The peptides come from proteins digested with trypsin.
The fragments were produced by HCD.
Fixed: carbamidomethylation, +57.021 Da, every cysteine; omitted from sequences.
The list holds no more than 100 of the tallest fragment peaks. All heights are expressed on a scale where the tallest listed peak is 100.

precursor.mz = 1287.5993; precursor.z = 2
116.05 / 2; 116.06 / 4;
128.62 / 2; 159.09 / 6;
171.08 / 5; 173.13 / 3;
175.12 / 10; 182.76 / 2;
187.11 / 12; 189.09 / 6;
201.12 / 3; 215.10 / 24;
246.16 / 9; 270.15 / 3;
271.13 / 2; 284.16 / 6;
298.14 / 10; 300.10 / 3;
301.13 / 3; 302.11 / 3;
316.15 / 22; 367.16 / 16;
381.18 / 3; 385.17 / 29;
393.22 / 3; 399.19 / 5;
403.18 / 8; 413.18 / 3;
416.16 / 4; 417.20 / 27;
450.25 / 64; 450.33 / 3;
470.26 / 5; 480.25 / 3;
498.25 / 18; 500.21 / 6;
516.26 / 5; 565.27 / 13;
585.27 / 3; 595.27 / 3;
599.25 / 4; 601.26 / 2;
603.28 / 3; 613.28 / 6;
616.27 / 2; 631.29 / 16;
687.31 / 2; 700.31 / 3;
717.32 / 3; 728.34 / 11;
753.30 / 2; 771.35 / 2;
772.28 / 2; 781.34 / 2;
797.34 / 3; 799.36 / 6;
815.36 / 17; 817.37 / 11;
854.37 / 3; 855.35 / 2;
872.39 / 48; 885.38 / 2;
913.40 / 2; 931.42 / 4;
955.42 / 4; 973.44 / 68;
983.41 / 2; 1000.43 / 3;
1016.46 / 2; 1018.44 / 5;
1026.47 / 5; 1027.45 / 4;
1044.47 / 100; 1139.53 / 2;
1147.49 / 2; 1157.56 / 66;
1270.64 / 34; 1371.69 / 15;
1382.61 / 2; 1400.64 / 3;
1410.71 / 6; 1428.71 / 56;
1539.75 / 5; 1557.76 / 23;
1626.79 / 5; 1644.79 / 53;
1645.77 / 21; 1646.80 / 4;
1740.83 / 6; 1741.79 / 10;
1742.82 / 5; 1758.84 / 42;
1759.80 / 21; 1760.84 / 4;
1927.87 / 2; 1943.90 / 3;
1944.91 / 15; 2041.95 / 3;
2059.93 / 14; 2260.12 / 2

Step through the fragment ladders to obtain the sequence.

A neutral mass of 2573.184 Da follows from the precursor at m/z 1287.5993 with charge 2+.

Reading the y ions from the C-terminus, with water plus a proton (19.018) as the start:
y1 175.12: +156.10 = R
y2 246.16: +71.04 = A
y3 393.22: +147.06 = F
y4 450.25: +57.03 = G
y5 565.27: +115.02 = D
y6 728.34: +163.07 = Y
y7 815.36: +87.02 = S
y8 872.39: +57.03 = G
y9 973.44: +101.05 = T
y10 1044.47: +71.03 = A
y11 1157.56: +113.09 = L/I
y12 1270.64: +113.08 = L/I
y13 1371.69: +101.05 = T
y14 1428.71: +57.02 = G
Delta mass, final y ion to intact peptide (MH+): 1145.48 = an unread stretch

For the b series, read from the N-terminus and start from a proton (1.007):
b2 215.10: +214.09 = a gap, perhaps D + V
b3 316.15: +101.05 = T
b4 403.18: +87.03 = S
b5 516.26: +113.08 = L/I
b6 631.29: +115.03 = D
b7 817.37: +186.08 = W
b8 931.42: +114.05 = N

Across the two ladders, b 931.42 to the complement of y 1428.71: 215.07 = an unread stretch

That gives [214.09 Da]TSLDWN[215.07 Da]GTLLATGSYDGFAR; these steps do not settle the rest. Read L as L or I.

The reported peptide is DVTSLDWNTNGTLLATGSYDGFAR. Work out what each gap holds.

The gap of 214.09 is DV, calculated 214.095.
The gap of 215.07 is TN, calculated 215.091.
Its calculated mass is 2573.203 Da, and the precursor gives 2573.184.

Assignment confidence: 0.90
Matched peaks: 159.09 imm(W), 171.08 int. TS-H2O, 173.13 int. VT-CO, 175.12 y1+, 187.11 a2+, 189.09 int. TS, 201.12 int. VT, 215.10 b2+, 246.16 y2+, 298.14 b3-H2O+, 301.13 int. WN, 302.11 int. DW, 316.15 b3+, 385.17 b4-H2O+, 393.22 y3+, 403.18 b4+, 416.16 int. DWN, 417.20 int. TSLD, 450.25 y4+, 498.25 b5-H2O+, 516.26 b5+, 565.27 y5+, 613.28 b6-H2O+, 631.29 b6+, 728.34 y6+, 799.36 b7-H2O+, 815.36 y7+, 817.37 b7+, 872.39 y8+, 913.40 b8-H2O+, 931.42 b8+, 955.42 y9-H2O+, 973.44 y9+, 1026.47 y10-H2O+, 1027.45 y10-NH3+, 1044.47 y10+, 1157.56 y11+, 1270.64 y12+, 1371.69 y13+, 1400.64 b13-NH3+, 1410.71 y14-H2O+, 1428.71 y14+, 1626.79 y16-NH3+, 1740.83 y17-NH3+, 1742.82 b17-NH3+